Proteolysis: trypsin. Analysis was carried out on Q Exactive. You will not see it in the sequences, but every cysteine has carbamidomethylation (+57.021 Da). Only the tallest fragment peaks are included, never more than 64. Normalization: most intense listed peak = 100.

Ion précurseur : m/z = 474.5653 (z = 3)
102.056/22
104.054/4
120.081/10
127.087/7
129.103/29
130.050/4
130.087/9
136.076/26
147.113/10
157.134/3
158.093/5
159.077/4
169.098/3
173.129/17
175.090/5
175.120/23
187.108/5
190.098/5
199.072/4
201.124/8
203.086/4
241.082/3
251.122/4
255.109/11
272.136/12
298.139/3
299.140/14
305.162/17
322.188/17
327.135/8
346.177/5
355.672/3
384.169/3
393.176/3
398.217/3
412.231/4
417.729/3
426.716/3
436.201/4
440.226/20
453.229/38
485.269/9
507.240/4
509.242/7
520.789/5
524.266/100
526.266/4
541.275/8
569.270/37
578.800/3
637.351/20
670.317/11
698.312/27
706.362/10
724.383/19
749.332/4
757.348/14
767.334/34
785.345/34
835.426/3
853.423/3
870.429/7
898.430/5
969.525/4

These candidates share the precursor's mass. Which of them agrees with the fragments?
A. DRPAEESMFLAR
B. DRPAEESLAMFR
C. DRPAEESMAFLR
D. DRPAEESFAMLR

Answer: B

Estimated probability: 0.99
Fragment assignments:
102.056,imm E
104.054,imm M
120.081,imm F
158.093,y1-NH3
169.098,internal PA
173.129,internal SL-CO
175.090,internal AM-CO
175.120,y1
201.124,internal SL
203.086,internal AM
255.109,b2-NH3
272.136,b2
298.139,internal PAE
305.162,y2-NH3
322.188,y2
384.169,b7-H2O(2+)
393.176,b7(2+)
412.231,a4
436.201,y3-NH3
440.226,b4
453.229,y3
507.240,y4-NH3
524.266,y4
541.275,a5
569.270,b5
637.351,y5
670.317,a6
698.312,b6
724.383,y6
757.348,a7
767.334,b7-H2O
785.345,b7
853.423,y7
870.429,a8
898.430,b8